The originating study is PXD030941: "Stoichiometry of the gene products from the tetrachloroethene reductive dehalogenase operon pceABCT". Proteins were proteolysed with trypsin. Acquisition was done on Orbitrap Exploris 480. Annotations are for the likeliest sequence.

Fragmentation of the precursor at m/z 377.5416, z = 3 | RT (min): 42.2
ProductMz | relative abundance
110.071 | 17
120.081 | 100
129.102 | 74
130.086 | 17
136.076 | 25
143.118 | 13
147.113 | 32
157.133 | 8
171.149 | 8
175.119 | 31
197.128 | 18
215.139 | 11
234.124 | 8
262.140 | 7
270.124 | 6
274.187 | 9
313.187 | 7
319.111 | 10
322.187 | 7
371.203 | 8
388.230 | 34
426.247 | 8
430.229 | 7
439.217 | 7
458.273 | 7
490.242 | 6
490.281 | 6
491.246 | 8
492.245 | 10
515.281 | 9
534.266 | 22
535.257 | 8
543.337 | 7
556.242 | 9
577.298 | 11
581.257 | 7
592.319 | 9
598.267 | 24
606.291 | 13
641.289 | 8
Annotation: y1 +R at 175.119 | y4 +AMI at 490.281
Putative peptide: RINEGAAMIR (60%)